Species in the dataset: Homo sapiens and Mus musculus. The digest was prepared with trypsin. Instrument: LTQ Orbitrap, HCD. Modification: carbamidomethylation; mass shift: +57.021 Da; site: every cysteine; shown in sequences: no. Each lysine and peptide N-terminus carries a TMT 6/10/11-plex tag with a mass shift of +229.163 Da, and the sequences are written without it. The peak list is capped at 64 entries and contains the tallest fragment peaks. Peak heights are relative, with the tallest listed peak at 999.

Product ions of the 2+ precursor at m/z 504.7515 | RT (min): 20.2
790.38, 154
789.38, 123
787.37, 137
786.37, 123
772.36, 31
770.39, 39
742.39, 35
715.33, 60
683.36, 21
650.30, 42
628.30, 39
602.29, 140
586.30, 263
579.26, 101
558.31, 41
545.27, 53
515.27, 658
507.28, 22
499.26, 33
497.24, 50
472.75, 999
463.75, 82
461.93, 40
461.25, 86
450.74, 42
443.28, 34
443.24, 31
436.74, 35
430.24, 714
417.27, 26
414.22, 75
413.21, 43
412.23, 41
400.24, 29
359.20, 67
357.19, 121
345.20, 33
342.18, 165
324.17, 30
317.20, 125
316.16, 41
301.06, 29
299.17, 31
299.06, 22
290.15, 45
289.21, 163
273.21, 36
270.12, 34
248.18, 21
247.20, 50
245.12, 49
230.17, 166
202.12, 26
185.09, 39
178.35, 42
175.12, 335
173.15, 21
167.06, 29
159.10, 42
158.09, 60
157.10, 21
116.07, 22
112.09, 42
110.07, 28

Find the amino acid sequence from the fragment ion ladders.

The precursor at m/z 504.7515, charge 2+, has a neutral mass of 1007.488 Da.

Beginning at water plus a proton (19.018), read the y ions from the C-terminus:
y1 175.12: +156.10 = R
y3 359.20: +184.08 = tentatively P + S, order unknown
y4 430.24: +71.04 = A
y5 545.27: +115.03 = D
From the last y ion to the whole peptide (MH+): 463.23 = tentatively M(+15.99) + S, after taking off the terminal +229.16, order unknown

b ladder from the N-terminus, baseline proton = 1.007:
b1 317.20: +316.19 = S with the terminal +229.16
b3 579.26: +262.06 = tentatively D + M(+15.99), order unknown
b4 650.30: +71.04 = A
Step from the final b ion to the whole peptide (MH+ - H2O): 340.19 = an open gap

b 317.20 plus y 545.27 differs from the neutral mass plus two protons by 147.03 = M(+15.99)

So far the sequence reads SM[+15.9949]DA[184.08 Da]R, with masses in place of the unread parts.

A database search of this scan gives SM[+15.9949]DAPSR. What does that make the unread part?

The gap of 184.08 is PS, calculated 184.085.
Calculated mass 1007.491 Da; observed 1007.488 Da.

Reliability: firm, 99%
Identified fragments: 175.12 y1; 359.20 y3; 430.24 y4; 545.27 y5; 317.20 b1; 579.26 b3; 650.30 b4; 158.09 y1-NH3; 245.12 y2-NH3; 342.18 y3-NH3; 412.23 y4-H2O; 413.21 y4-NH3; 628.30 y6-CH4SO; 400.24 b2-CH4SO; 515.27 b3-CH4SO; 586.30 b4-CH4SO; 683.36 b5-CH4SO; 770.39 b6-CH4SO; 289.21 a1; 472.75 prec-CH4SO++; 112.09 imm(R-NH3); 230.17 tag ion